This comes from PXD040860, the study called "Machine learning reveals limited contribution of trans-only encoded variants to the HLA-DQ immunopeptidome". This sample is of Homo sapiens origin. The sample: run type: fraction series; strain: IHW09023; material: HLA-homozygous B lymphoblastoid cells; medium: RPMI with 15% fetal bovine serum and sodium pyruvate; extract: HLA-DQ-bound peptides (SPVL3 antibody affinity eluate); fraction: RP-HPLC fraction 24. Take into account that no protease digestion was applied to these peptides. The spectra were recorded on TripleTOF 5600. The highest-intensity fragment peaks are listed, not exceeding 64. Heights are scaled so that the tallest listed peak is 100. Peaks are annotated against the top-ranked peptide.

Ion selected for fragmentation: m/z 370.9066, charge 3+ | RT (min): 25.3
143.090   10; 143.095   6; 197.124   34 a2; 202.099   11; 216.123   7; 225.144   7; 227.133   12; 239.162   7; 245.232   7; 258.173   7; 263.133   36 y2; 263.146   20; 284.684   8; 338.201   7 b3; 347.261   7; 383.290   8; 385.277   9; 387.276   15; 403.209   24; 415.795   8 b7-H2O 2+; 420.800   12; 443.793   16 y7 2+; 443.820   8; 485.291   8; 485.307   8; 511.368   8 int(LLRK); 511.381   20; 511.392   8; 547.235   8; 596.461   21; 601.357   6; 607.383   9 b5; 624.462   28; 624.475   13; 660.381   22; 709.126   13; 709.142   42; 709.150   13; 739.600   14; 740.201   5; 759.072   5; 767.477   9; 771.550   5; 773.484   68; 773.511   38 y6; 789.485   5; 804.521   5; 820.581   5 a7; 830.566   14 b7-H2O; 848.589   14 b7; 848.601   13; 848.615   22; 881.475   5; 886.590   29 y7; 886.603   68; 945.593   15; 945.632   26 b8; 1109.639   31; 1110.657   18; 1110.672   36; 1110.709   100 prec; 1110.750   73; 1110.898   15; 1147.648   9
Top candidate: (pyro)-QLLLRKLPF, 0.90
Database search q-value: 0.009; Observed mass: 1109.698 Da; Stretches of unproven order: Q1-L2, L4-R5, K6-L7